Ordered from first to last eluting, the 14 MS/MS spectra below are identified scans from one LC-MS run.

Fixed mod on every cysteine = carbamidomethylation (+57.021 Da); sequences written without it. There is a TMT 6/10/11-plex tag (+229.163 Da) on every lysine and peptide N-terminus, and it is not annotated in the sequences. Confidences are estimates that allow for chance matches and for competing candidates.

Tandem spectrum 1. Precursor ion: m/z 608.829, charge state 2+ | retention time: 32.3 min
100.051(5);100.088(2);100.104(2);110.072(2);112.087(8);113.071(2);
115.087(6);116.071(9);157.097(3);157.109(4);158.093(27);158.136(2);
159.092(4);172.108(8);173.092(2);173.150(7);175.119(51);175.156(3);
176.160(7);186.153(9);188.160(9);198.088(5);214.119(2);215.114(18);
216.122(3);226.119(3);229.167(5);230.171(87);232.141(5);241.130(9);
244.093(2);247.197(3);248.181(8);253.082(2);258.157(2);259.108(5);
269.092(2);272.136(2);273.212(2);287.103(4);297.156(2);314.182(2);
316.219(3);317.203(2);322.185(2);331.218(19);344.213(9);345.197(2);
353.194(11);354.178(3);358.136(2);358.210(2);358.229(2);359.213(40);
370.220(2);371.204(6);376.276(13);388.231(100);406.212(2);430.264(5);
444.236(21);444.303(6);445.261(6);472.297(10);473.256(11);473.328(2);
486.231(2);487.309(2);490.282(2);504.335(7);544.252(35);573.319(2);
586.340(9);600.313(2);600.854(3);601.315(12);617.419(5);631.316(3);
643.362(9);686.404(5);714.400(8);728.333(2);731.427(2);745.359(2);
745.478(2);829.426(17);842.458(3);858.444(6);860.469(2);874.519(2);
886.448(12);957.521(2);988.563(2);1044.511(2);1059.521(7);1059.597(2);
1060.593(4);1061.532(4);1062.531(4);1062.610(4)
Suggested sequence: EINGADGVGR (high, 99%)
Molecular formula: C47[13C]4H86N15[15N]O18; Neutral mass: 1215.643 Da
Annotated peaks: y4 = 388.231, whole tag = 230.171, y1 = 175.119, b1 = 359.213, y1-NH3 = 158.093, a1 = 331.218, y2-NH3 = 215.114, b6 = 829.426, b7 = 886.448, b2 = 472.297, b3 = 586.340, b4 = 643.362, imm R-NH3 = 112.087, b5 = 714.400, a2 = 444.303, y4-NH3 = 371.204, y9 = 858.444, y2 = 232.141, a5 = 686.404, y1-H2O = 157.109, y7 = 631.316, internal GV = 157.097, y8 = 745.359, internal GAD = 244.093, y5-NH3 = 486.231, p-NH3++ = 600.313, y3-NH3 = 314.182, internal NGAD = 358.136, internal GVG = 214.119, y4-H2O = 370.220, y8-NH3 = 728.333

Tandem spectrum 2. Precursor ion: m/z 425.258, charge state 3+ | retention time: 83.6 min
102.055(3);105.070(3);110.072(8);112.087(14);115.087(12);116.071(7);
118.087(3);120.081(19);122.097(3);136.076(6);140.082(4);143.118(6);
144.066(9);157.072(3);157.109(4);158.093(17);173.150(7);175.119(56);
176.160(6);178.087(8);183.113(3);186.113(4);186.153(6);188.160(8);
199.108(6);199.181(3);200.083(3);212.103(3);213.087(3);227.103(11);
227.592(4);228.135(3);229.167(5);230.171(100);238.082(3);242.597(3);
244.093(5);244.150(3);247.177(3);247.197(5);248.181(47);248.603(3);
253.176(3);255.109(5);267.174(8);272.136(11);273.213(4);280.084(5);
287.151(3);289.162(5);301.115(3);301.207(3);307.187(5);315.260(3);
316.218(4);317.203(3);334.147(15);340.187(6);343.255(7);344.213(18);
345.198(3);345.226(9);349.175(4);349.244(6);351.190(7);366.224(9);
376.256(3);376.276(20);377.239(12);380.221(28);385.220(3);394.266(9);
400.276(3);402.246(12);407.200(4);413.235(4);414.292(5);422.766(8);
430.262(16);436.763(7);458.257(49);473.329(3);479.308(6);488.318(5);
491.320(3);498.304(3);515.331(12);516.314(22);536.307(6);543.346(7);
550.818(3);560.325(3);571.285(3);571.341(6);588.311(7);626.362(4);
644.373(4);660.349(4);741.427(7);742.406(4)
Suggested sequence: FRPELLNR (high, 99%)
Molecular formula: C55[13C]4H97N16[15N]O14; Neutral mass: 1272.752 Da
Annotated peaks: whole tag = 230.171, y1 = 175.119, b4++ = 380.221, b2-NH3 = 516.314, imm F = 120.081, y1-NH3 = 158.093, imm R-NH3 = 112.087, b1 = 377.239, y4 = 515.331, y3 = 402.246, y2-NH3 = 272.136, b2++ = 267.174, b5++ = 436.763, y6 = 741.427, a1 = 349.244, internal PEL = 340.187, y2 = 289.162, b3-NH3++ = 307.187, b4-NH3 = 742.406, y5-H2O = 626.362, y1-H2O = 157.109, y5 = 644.373, y3-NH3 = 385.220, imm E = 102.055, y4-NH3 = 498.304

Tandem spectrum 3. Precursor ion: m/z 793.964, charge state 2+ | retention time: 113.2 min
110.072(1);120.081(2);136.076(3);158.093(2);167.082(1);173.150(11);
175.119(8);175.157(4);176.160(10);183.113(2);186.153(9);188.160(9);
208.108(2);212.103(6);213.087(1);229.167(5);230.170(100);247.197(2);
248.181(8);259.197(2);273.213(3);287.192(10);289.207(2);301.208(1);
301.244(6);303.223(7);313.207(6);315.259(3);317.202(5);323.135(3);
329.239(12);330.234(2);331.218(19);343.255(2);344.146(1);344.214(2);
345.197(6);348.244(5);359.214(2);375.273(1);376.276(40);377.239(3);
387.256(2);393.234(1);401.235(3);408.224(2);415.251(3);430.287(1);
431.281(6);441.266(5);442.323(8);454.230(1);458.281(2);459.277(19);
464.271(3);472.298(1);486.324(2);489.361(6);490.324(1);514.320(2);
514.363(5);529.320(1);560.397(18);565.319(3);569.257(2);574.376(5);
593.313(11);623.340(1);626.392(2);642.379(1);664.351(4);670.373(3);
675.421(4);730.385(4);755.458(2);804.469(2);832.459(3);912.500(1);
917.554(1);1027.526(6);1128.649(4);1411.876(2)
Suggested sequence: TQPNIEDAIK (high, 99%)
Molecular formula: C64[13C]8H121N15[15N]2O22; Neutral mass: 1585.913 Da
Annotated peaks: whole tag = 230.170, y1 = 376.276, b2 = 459.277, b1 = 331.218, y3 = 560.397, a1 = 303.223, b7 = 1027.526, y2 = 489.361, a2 = 431.281, b2-H2O = 441.266, y8 = 1128.649, y4 = 675.421, b4 = 670.373, y5 = 804.469, internal PNIED = 569.257, b6 = 912.500, y6 = 917.554, internal PNIE = 454.230, a4 = 642.379

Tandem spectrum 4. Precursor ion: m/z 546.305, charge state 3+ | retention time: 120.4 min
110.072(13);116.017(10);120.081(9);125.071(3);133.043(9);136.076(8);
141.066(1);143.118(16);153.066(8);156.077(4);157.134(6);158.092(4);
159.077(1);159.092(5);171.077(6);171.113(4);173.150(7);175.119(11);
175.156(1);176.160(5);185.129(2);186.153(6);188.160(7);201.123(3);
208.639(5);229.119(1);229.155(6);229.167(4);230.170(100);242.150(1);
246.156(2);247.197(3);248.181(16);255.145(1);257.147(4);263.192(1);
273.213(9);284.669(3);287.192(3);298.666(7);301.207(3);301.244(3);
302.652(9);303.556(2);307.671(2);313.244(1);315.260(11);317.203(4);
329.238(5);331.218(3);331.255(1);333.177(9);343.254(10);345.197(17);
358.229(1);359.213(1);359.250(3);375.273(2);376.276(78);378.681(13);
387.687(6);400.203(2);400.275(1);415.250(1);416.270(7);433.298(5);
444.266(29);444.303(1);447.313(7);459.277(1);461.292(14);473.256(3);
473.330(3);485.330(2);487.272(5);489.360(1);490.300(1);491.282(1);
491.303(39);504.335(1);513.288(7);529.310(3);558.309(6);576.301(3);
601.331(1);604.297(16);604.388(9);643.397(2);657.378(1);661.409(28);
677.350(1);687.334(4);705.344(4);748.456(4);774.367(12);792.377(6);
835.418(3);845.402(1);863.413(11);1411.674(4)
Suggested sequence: DVCTSAIGIDK (high, 99%)
Molecular formula: C64[13C]8H123N15[15N]2O23S; Neutral mass: 1635.893 Da
Annotated peaks: whole tag = 230.170, y1 = 376.276, y2 = 491.303, b2 = 444.266, y4 = 661.409, b1 = 345.197, b3 = 604.297, b5-H2O = 774.367, b6 = 863.413, imm C(cam) = 133.043, y3 = 604.388, a2 = 416.270, b5 = 792.377, b4 = 705.344, b4-H2O = 687.334, a1 = 317.203, a6 = 835.418, y1-NH3 = 359.250, a3 = 576.301, y4-H2O = 643.397, y2++ = 246.156, b6-H2O = 845.402, a4 = 677.350, internal AIG = 242.150

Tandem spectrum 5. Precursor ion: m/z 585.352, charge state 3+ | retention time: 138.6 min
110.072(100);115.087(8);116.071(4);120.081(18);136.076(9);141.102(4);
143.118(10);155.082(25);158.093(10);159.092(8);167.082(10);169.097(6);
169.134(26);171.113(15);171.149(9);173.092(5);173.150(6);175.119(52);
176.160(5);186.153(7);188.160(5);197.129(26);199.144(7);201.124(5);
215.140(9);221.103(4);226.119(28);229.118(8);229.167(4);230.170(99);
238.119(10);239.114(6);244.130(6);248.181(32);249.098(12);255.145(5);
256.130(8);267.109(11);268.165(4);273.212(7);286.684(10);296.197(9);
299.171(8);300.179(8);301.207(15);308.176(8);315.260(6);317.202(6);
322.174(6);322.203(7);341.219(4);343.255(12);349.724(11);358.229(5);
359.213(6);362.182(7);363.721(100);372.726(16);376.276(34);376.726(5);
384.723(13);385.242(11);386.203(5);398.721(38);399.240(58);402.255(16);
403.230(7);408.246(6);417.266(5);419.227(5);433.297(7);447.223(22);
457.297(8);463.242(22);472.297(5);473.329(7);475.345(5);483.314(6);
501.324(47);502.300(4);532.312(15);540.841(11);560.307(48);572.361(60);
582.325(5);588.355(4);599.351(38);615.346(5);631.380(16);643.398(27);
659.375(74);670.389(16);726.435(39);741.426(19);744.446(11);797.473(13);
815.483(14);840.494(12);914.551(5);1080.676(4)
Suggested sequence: ATVAATAVVAAPVVER (high, 99%)
Molecular formula: C75[13C]4H137N20[15N]O23; Neutral mass: 1753.034 Da
Annotated peaks: whole tag = 230.170, b4 = 572.361, y1 = 175.119, b3 = 501.324, b6-H2O = 726.435, y5 = 599.351, internal AAT-H2O = 226.119, b5 = 643.398, y7 = 741.426, y6 = 670.389, b2 = 402.255, b1 = 301.207, b7 = 815.483, b7-H2O = 797.473, y8 = 840.494, b6 = 744.446, y1-NH3 = 158.093, internal PVV = 296.197, y5++ = 300.179, y3 = 403.230, a1 = 273.212, a3 = 473.329, internal AAT = 244.130, b3-H2O = 483.314, b8 = 914.551, y3-NH3 = 386.203, y5-NH3 = 582.325, internal APV = 268.165, internal AVVA = 341.219, y4 = 502.300

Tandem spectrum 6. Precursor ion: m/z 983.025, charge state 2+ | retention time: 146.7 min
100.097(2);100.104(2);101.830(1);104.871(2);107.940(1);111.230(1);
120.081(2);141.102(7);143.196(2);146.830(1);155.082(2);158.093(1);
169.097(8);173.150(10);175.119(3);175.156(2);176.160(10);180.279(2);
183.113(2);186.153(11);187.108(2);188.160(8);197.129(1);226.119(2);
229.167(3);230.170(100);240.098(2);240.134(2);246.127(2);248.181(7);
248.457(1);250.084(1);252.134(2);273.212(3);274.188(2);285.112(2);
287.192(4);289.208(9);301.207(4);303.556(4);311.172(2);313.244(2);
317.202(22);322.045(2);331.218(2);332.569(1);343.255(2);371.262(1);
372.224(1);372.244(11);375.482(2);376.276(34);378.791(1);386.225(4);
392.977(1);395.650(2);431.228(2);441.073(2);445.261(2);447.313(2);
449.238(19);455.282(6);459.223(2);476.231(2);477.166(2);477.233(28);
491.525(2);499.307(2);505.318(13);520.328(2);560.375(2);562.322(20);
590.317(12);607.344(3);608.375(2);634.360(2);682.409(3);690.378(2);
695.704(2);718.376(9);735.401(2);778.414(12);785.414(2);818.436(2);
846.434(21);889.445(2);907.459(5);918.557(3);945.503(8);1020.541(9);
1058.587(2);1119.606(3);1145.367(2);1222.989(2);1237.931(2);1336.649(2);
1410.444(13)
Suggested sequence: SCIQQVLEGSEEK (high, 99%)
Molecular formula: C77[13C]8H143N19[15N]2O29S; Neutral mass: 1964.035 Da
Annotated peaks: whole tag = 230.170, y1 = 376.276, b2 = 477.233, b1 = 317.202, b5 = 846.434, a3 = 562.322, a2 = 449.238, y2 = 505.318, b3 = 590.317, y5 = 778.414, b4 = 718.376, y7 = 1020.541, a1 = 289.208, b6 = 945.503, y6 = 907.459, y8 = 1119.606, b2-H2O = 459.223, b7 = 1058.587, y3 = 634.360, a5 = 818.436, y6-H2O = 889.445, a4 = 690.378

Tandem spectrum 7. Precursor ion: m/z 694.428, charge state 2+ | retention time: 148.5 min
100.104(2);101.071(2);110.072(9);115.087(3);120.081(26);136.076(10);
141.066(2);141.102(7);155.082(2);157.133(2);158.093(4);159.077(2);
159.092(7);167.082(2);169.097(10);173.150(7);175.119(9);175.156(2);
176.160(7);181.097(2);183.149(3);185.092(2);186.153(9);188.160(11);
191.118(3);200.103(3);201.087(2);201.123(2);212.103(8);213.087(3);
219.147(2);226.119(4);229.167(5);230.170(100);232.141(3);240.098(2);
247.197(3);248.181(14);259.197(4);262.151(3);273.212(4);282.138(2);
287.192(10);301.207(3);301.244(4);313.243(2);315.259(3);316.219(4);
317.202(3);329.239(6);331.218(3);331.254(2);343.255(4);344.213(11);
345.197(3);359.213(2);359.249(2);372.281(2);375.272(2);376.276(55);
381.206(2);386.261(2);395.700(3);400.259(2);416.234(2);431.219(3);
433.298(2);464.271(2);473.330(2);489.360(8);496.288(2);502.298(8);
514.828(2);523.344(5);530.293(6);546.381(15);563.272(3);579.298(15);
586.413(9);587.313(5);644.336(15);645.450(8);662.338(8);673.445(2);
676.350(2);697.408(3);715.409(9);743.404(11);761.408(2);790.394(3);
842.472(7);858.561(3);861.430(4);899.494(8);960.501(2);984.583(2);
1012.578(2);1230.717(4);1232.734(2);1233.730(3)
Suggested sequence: GGWGGVVGIK (high, 99%)
Molecular formula: C59[13C]8H108N14[15N]2O15; Neutral mass: 1386.841 Da
Annotated peaks: whole tag = 230.170, y1 = 376.276, y3 = 546.381, b5 = 644.336, b6 = 743.404, b2 = 344.213, b1 = 287.192, a6 = 715.409, a3 = 502.298, y4 = 645.450, y2 = 489.360, b8 = 899.494, b7 = 842.472, imm W = 159.092, b3 = 530.293, b4 = 587.313, a2 = 316.219, a1 = 259.197, y7 = 858.561, y1-NH3 = 359.249, b9 = 1012.578, a9 = 984.583

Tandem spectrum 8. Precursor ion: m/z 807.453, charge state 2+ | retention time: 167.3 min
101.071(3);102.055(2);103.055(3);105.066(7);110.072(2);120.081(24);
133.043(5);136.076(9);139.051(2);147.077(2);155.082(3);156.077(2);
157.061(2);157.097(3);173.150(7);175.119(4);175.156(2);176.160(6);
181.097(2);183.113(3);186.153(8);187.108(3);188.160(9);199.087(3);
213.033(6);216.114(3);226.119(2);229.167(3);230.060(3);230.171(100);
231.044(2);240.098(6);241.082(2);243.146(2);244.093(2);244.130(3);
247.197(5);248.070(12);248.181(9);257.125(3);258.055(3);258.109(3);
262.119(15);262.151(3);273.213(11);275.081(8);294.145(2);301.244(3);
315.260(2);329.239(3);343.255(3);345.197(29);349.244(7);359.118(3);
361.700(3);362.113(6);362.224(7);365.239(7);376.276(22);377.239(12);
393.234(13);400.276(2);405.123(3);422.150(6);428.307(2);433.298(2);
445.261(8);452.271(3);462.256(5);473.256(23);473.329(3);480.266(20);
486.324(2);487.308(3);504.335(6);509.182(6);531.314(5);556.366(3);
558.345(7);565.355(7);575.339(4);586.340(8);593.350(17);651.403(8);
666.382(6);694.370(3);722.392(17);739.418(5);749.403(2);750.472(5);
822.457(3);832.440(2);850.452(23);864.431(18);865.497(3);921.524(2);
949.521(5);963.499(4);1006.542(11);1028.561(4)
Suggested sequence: DQIYDVFQK (high, 99%)
Molecular formula: C69[13C]8H118N14[15N]2O21; Neutral mass: 1612.891 Da
Annotated peaks: whole tag = 230.171, b1 = 345.197, imm F = 120.081, b2 = 473.256, y1 = 376.276, b5 = 864.431, imm Y = 136.076, b3 = 586.340, y3 = 651.403, a2 = 445.261, a3 = 558.345, y2 = 504.335, y4 = 750.472, b6 = 963.499, y6 = 1028.561, y2-NH3 = 487.308, y5 = 865.497, imm Q = 101.071, b4 = 749.403, y2-H2O = 486.324

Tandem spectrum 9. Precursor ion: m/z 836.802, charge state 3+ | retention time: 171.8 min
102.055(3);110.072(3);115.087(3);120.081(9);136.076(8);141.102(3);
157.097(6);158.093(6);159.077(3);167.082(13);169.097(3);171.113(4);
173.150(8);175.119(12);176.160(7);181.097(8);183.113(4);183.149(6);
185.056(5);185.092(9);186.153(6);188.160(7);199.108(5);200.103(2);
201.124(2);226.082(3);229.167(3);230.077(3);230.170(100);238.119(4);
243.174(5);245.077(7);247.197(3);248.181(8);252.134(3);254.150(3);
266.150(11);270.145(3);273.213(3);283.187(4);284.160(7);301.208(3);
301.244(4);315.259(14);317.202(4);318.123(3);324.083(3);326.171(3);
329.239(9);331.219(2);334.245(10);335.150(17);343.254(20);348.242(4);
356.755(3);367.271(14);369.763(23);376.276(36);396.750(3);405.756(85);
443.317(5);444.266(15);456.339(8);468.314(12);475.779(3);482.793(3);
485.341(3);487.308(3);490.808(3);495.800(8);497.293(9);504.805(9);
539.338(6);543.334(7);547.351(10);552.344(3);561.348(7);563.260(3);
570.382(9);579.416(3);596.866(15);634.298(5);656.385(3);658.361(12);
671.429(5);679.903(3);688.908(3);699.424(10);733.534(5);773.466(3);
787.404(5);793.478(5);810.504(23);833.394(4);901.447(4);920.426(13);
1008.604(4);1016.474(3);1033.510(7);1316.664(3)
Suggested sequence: VRPLDPTLAPSVLSAQAVECR (high, 99%)
Molecular formula: C106[13C]4H187N30[15N]O33S; Neutral mass: 2507.384 Da
Annotated peaks: whole tag = 230.170, b5++ = 405.756, b5 = 810.504, y2 = 335.150, b9++ = 596.866, y8 = 920.426, y1 = 175.119, b2-NH3 = 468.314, internal PSV-H2O = 266.150, b1 = 329.239, b7++ = 504.805, b7-H2O++ = 495.800, b8++ = 561.348, internal PSV = 284.160, y9 = 1033.510, y1-NH3 = 158.093, b5-NH3 = 793.478, b2++ = 243.174, y5 = 634.298, y7 = 833.394, b7 = 1008.604, b4++ = 348.242, a1 = 301.244, b3-NH3++ = 283.187, b2 = 485.341, y12 = 1316.664, imm E = 102.055, y4 = 563.260, y9-NH3 = 1016.474, b5-H2O++ = 396.750, b8-H2O++ = 552.344, internal PLD = 326.171, b11++ = 688.908, y2-NH3 = 318.123, b11-H2O++ = 679.903

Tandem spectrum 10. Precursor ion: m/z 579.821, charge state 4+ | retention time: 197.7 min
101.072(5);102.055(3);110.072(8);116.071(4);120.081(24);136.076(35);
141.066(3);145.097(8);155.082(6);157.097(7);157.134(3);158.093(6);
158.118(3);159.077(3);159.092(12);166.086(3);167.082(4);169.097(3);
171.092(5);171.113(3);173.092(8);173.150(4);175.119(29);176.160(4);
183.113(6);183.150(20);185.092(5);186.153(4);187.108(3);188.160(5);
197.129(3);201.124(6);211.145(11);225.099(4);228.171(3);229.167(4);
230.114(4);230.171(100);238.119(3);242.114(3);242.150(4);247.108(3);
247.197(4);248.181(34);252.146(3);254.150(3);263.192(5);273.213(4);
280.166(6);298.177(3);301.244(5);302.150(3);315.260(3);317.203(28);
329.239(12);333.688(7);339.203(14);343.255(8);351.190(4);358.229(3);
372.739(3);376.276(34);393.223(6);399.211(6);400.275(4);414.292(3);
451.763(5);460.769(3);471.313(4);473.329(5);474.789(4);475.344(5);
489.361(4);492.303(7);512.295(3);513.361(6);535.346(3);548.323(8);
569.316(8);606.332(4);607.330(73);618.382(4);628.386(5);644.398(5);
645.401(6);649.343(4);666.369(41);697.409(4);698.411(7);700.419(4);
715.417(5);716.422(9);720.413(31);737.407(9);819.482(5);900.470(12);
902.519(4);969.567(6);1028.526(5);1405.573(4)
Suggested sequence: VYDLVTASPLQYAPGLSHR (high, 99%)
Molecular formula: C103[13C]4H167N26[15N]O30; Neutral mass: 2315.255 Da
Annotated peaks: whole tag = 230.171, b3 = 607.330, y6 = 666.369, imm Y = 136.076, b4 = 720.413, y1 = 175.119, internal PLQ = 339.203, b1 = 329.239, y8 = 900.470, y7 = 737.407, y5 = 569.316, imm H = 110.072, b2 = 492.303, y6++ = 333.688, y1-NH3 = 158.093, y3 = 399.211, internal SPL-H2O = 280.166, a1 = 301.244, imm Q = 101.072, b5 = 819.482, y9 = 1028.526, b6-H2O = 902.519, y6-NH3 = 649.343, y4 = 512.295, internal SPL = 298.177

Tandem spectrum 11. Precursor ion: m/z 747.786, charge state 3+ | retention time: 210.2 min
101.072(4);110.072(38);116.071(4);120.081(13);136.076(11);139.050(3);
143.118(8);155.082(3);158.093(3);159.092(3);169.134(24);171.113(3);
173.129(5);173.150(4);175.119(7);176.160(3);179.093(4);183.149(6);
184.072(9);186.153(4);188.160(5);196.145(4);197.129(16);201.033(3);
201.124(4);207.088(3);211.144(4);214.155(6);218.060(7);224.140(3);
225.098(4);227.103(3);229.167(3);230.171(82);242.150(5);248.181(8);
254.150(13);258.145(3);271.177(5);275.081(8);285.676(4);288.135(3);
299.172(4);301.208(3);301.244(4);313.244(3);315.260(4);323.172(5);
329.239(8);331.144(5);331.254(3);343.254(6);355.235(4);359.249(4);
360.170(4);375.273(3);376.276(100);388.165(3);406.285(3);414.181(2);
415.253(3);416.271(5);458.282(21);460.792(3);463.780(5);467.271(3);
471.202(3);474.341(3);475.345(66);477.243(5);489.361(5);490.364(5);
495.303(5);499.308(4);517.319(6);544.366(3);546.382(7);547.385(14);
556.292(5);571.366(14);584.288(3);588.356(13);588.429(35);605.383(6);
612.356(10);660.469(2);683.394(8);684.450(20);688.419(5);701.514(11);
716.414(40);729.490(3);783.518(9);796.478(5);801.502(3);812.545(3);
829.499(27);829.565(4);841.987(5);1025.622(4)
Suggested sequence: VSTAQLPVGCGIQLIVK (high, 99%)
Molecular formula: C95[13C]8H179N23[15N]2O27S; Neutral mass: 2240.336 Da
Annotated peaks: y1 = 376.276, whole tag = 230.171, y2 = 475.345, b5 = 716.414, y3 = 588.429, b6 = 829.499, b4 = 588.356, internal PVG = 254.150, y4 = 701.514, internal GCG = 275.081, b1 = 329.239, b3 = 517.319, a5 = 688.419, b2 = 416.271, internal CGI = 331.144, a1 = 301.244, b8 = 1025.622, b3-H2O = 499.308, y1-NH3 = 359.249, imm Q = 101.072, internal GIQ = 299.172, internal IQL = 355.235, y5 = 829.565, internal PVGCG = 471.202, internal PVGCGI = 584.288, a6 = 801.502, internal GCGI = 388.165, y5-NH3 = 812.545, internal PVGC = 414.181

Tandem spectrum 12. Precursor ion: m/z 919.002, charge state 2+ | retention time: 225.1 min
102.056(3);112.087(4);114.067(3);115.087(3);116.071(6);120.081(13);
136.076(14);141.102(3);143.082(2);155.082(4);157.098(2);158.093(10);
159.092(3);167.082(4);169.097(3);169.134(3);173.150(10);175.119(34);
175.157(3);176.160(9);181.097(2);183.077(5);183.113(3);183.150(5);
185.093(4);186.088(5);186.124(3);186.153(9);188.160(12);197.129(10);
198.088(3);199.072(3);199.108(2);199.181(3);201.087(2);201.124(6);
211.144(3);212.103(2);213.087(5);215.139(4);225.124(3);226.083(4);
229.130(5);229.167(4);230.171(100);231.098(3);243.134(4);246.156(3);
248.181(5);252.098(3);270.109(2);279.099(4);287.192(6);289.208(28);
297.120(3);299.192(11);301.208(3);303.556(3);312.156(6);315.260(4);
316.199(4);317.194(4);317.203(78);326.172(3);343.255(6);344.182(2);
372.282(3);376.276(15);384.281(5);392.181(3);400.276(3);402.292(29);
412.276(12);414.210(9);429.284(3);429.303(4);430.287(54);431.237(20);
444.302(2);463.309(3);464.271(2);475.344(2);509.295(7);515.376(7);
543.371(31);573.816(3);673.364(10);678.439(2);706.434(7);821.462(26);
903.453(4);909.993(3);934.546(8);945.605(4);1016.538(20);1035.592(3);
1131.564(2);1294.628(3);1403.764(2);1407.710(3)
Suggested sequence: SIIYDLTELENAAR (high, 99%)
Molecular formula: C78[13C]4H134N19[15N]O27; Neutral mass: 1835.989 Da
Annotated peaks: whole tag = 230.171, b1 = 317.203, b2 = 430.287, y1 = 175.119, b3 = 543.371, a2 = 402.292, a1 = 289.208, b5 = 821.462, y4 = 431.237, y9 = 1016.538, imm Y = 136.076, b2-H2O = 412.276, y6 = 673.364, y1-NH3 = 158.093, internal LT-H2O = 197.129, y4-NH3 = 414.210, b6 = 934.546, b4 = 706.434, a3 = 515.376, y2-NH3 = 229.130, internal NA = 186.088, internal TE-H2O = 213.087, internal EL = 243.134, imm R-NH3 = 112.087, y3 = 317.194, y8 = 903.453, internal YD = 279.099, internal LT = 215.139, internal IYD = 392.181, y2 = 246.156, internal TE = 231.098, internal AA-CO = 115.087, internal LTE-H2O = 326.172, imm E = 102.056, y11 = 1294.628, p-H2O++ = 909.993, b7 = 1035.592, y12 = 1407.710, internal EL-H2O = 225.124, y10 = 1131.564, internal LTE = 344.182, a4 = 678.439, internal AA = 143.082

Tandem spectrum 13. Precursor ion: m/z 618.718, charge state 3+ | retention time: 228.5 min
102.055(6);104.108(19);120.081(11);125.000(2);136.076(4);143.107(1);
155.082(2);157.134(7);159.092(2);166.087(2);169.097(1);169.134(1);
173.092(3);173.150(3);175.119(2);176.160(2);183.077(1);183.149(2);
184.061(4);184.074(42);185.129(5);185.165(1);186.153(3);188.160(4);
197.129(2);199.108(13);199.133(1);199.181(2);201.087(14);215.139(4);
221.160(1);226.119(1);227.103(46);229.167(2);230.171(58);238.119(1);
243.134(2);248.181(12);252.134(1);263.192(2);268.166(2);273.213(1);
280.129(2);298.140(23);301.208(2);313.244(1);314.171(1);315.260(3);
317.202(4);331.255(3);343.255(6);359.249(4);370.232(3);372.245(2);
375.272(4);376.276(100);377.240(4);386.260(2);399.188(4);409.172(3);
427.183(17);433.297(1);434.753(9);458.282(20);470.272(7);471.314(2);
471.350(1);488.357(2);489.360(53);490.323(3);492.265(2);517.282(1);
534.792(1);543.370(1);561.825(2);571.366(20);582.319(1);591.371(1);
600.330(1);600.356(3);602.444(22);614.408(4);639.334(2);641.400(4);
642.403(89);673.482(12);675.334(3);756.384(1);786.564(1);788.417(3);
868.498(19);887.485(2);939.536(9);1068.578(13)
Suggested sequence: LDLAPEAELALLK (high, 99%)
Molecular formula: C80[13C]8H150N16[15N]2O24; Neutral mass: 1853.132 Da
Annotated peaks: y1 = 376.276, b4 = 642.403, whole tag = 230.171, y2 = 489.360, internal PE = 227.103, internal APE = 298.140, y3 = 602.444, b3 = 571.366, b2 = 458.282, b6 = 868.498, internal PEAE = 427.183, internal EA = 201.087, internal PE-CO = 199.108, b8 = 1068.578, y4 = 673.482, b7 = 939.536, internal LA-CO = 157.134, imm E = 102.055, b1 = 343.255, internal LA = 185.129, a4 = 614.408, y1-NH3 = 359.249, internal EL-CO = 215.139, a1 = 315.260, internal EA-CO = 173.092, internal EL = 243.134, internal APE-H2O = 280.129, internal AP = 169.097, internal AEL = 314.171, y5 = 786.564, a3 = 543.370, internal EA-H2O = 183.077, y2-H2O = 471.350

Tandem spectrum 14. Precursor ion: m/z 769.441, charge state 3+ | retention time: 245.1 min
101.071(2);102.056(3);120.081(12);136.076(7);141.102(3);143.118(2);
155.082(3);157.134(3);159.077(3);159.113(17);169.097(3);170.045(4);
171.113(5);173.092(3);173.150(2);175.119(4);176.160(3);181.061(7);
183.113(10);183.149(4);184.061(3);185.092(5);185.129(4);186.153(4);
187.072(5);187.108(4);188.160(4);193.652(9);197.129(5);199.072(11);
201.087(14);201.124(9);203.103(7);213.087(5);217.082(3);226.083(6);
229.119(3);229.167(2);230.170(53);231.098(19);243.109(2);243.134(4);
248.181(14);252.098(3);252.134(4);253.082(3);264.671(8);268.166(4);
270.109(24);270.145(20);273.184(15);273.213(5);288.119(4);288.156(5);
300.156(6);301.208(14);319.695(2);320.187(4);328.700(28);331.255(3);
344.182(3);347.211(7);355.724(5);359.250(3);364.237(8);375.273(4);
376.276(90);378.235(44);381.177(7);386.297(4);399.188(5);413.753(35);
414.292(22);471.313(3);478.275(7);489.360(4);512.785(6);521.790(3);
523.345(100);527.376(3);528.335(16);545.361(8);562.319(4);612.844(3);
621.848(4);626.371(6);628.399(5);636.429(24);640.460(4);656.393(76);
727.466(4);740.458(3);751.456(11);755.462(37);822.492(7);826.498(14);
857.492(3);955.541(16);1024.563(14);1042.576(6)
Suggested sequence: AINQVAESVTELADIFK (high, 99%)
Molecular formula: C98[13C]8H174N22[15N]2O32; Neutral mass: 2305.301 Da
Annotated peaks: y2 = 523.345, y1 = 376.276, b4 = 656.393, whole tag = 230.170, b5 = 755.462, y3 = 636.429, internal AES-H2O = 270.109, b2 = 414.292, internal SVT-H2O = 270.145, internal TE = 231.098, internal SV-CO = 159.113, b7 = 955.541, b3 = 528.335, b1 = 301.208, b6 = 826.498, b8-H2O = 1024.563, internal AE = 201.087, imm F = 120.081, internal ES-H2O = 199.072, y4 = 751.456, internal VT-H2O = 183.113, internal VT = 201.124, internal TE-CO = 203.103, y5 = 822.492, internal VAE = 300.156, b8 = 1042.576, internal TE-H2O = 213.087, a4 = 628.399, internal VA = 171.113, internal SVT = 288.156, a1 = 273.213, internal AD = 187.072, internal LA = 185.129, internal SV = 187.108, a5 = 727.466, internal EL = 243.134, internal AES = 288.119, a2 = 386.297, internal LA-CO = 157.134, y1-NH3 = 359.250, imm E = 102.056, internal AE-CO = 173.092, internal TEL = 344.182, internal ES = 217.082, internal DI = 229.119, internal AD-CO = 159.077, internal SV-H2O = 169.097, internal NQ = 243.109, internal VA-CO = 143.118, imm Q = 101.071

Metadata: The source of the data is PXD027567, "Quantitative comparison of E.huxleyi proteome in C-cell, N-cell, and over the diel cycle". Sample organism: Emiliania huxleyi. Enzymatic digestion was performed using trypsin. Fragmentation was carried out by HCD, with Q Exactive HF as the instrument.